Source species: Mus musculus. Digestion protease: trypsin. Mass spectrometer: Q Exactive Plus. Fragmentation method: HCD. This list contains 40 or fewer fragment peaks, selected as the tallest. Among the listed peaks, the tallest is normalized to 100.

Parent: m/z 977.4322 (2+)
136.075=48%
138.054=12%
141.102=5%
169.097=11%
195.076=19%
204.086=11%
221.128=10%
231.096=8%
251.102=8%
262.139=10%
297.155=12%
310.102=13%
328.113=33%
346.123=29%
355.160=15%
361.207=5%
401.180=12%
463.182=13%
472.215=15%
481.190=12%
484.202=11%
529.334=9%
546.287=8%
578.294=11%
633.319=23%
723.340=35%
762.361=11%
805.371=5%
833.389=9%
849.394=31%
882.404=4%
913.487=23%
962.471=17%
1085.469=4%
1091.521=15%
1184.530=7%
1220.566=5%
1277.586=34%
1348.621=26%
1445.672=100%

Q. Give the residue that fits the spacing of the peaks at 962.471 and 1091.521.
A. The difference is 129.050, which corresponds to glutamate (E), residue mass 129.043.

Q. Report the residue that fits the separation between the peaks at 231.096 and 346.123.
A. The observed gap, 115.027, agrees with the residue mass of aspartate (D), 115.027.

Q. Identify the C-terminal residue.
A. K = lysine.

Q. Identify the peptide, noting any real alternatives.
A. {"ETDYPAGEELSESGQVDK": "confident"}

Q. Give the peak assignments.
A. 136.075 is imm Y, 141.102 is PA-CO internal, 169.097 is PA internal, 231.096 is b2, 262.139 is y2, 328.113 is b3-H2O, 346.123 is b3, 355.160 is PAGE internal, 361.207 is y3, 484.202 is PAGEE internal, 546.287 is y5, 633.319 is y6, 723.340 is y14++, 762.361 is y7, 849.394 is y8, 962.471 is y9, 1091.521 is y10, 1220.566 is y11, 1277.586 is y12, 1348.621 is y13, 1445.672 is y14

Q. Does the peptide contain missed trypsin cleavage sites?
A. Missed sites: 0.